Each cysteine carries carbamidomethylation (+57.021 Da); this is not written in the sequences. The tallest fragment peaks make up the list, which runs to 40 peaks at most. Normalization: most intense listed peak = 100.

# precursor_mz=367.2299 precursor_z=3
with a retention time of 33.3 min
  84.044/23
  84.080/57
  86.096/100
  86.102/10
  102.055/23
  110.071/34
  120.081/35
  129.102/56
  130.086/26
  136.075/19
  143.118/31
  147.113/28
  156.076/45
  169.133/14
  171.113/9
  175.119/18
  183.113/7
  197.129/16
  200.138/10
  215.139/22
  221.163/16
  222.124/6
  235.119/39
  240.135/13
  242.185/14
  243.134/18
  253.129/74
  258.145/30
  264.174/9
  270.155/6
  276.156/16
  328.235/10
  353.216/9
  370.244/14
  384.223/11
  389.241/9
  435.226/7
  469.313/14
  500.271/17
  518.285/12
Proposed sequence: LKQVLELEK (confident)
Modified residues: none
Calculated monoisotopic mass: 1098.6649 Da
Bonds covered: 7 of 8
Species: Toxoplasma gondii
Stretches of unproven order: L1-K2
Peak labels: y1 at 147.113, y2 at 276.156, y3 at 389.241, y4 at 518.285, b2 at 242.185, b3 at 370.244, b4 at 469.313, y1-H2O at 129.102, y1-NH3 at 130.086, y2-H2O at 258.145, y4-H2O at 500.271, b3-NH3 at 353.216, Imm-E-H2O at 84.044, Imm-K-NH3 at 84.080, Imm-L/I at 86.096, Imm-E at 102.055

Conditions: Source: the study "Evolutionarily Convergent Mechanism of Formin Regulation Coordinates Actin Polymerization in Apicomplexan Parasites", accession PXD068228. The biological source of the sample is Toxoplasma gondii ME49. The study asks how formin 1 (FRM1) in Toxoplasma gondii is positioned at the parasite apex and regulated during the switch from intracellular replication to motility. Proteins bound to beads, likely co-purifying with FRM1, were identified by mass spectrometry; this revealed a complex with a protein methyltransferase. Sample details: strain: ME49; extract: in-gel tryptic digest. enzyme=trypsin. The instrument was Orbitrap Eclipse.